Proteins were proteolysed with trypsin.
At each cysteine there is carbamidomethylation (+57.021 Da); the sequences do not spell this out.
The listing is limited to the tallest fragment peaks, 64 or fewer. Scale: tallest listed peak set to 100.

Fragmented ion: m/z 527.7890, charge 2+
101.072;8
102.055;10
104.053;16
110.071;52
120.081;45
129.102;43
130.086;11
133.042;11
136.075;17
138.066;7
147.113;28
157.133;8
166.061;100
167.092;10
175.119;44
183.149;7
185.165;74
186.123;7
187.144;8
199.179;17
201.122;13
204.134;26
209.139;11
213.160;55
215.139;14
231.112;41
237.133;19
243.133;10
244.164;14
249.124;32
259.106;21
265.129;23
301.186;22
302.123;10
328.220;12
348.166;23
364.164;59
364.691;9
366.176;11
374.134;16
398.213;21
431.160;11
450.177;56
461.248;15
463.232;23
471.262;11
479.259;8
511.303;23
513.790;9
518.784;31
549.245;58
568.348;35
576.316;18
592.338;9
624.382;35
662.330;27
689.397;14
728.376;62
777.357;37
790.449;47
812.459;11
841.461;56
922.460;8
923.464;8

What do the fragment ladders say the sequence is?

Converting the precursor at m/z 527.7890 (2+) to neutral mass gives 1053.563 Da.

We read the y series from the C-terminus, starting from water plus a proton (19.018):
y1 147.113: +128.095 = K
y2 204.134: +57.021 = G
y3 364.164: +160.030 = C(+57.02)
y4 463.232: +99.068 = V
y5 576.316: +113.084 = L/I
y6 689.397: +113.081 = L/I
y7 790.449: +101.052 = T
Subtracting the last y ion from MH+: 264.12 = a gap consistent with T + Y

b series, read from the N-terminus, beginning at a proton (1.007):
b1 166.061: +165.054 = H with the terminal +27.99
b2 265.129: +99.068 = V
b3 366.176: +101.047 = T
b4 479.259: +113.083 = L/I
b5 592.338: +113.079 = L/I

The sequence assigned to this spectrum is [Formyl]-HVTLLVCGK, and its computed mass is 1053.564 Da. The mass differences alone cannot distinguish L from I.

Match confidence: 0.90
Identified fragments: 110.071 is imm H | 129.102 is y(1)-H2O | 130.086 is y(1)-NH3 | 133.042 is imm C(cam) | 138.066 is a(1) | 147.113 is y(1) | 166.061 is b(1) | 186.123 is y(2)-H2O | 204.134 is y(2) | 237.133 is a(2) | 265.129 is b(2) | 328.220 is TLL internal | 348.166 is b(3)-H2O | 364.164 is y(3) | 366.176 is b(3) | 461.248 is b(4)-H2O | 463.232 is y(4) | 479.259 is b(4) | 518.784 is p-H2O²⁺ | 576.316 is y(5) | 592.338 is b(5) | 689.397 is y(6) | 790.449 is y(7)